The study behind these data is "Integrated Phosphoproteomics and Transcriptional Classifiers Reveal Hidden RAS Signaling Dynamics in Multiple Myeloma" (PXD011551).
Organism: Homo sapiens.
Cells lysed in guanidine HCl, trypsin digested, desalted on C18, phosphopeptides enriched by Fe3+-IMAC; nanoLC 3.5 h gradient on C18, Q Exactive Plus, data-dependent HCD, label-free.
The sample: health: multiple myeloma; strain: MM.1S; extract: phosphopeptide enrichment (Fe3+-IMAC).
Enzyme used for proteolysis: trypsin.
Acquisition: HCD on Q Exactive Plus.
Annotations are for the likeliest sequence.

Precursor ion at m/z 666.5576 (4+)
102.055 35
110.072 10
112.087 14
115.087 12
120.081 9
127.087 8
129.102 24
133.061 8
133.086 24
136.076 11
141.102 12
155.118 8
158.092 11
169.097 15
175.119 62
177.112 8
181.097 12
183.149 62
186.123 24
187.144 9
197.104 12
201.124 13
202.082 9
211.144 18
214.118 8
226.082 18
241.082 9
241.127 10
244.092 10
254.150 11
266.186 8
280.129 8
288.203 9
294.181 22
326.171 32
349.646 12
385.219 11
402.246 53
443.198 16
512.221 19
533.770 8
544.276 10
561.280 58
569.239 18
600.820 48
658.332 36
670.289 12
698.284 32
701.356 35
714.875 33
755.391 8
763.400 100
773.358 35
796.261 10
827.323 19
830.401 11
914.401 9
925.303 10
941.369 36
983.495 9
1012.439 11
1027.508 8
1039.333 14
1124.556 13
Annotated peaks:
- 175.12: y1 +R
- 288.20: y2 +L
- 402.25: y3 +N
- 701.36: y6 +PSD
- 830.40: y7 +E
- 544.28: y9^2+ +TR
- 600.82: y10^2+ +L
- 658.33: y11^2+ +D
- 714.88: y12^2+ +L
- 763.40: y13^2+ +P
- 1027.51: y18^2+
- 443.20: b4
- 796.26: b7 +S(+79.97)GE
- 925.30: b8 +E
- 158.09: y1-NH3
- 385.22: y3-NH3
- 197.10: b2-NH3
- 512.22: b5-H3PO4
- 569.24: b6-H3PO4
- 698.28: b7-H3PO4
- 349.65: b7-H3PO4^2+
- 827.32: b8-H3PO4
- 941.37: b9-H3PO4
- 183.15: PL-CO internal
- 186.12: NV-CO internal
- 211.14: PL internal
- 214.12: NV internal
- 226.08: EN-H2O internal
- 244.09: EN internal
- 326.17: PLD internal
- 102.06: imm. E
- 112.09: imm. R-NH3
Call: GRNDS(+79.97)GEENVPLDLTREPSDNLR
How sure: 0.99
Could also be: none close
Modified residues: phosphorylation on S5; Mass error: +1.1 ppm; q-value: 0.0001